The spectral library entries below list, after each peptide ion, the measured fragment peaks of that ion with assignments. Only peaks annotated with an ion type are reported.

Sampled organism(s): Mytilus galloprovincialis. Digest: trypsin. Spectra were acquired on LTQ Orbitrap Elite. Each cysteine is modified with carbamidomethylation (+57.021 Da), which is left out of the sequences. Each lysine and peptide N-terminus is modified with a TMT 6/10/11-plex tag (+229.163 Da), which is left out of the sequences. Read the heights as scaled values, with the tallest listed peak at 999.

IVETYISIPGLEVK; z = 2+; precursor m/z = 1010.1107
230.17; 689 [tag ion]
315.26; 196 [a1]
343.25; 268 [b1]
376.27; 245 [y1]
397.21; 92 [PGLE internal]
442.32; 196 [b2]
475.35; 109 [y2]
571.37; 315 [b3]
604.39; 130 [y3]
672.41; 295 [b4]
835.47; 342 [b5]
871.54; 999 [y6]
948.56; 313 [b6]
984.64; 97 [y7]
1017.58; 326 [b7-H2O]
1035.59; 426 [b7]
1130.66; 107 [b8-H2O]
Match confidence: firm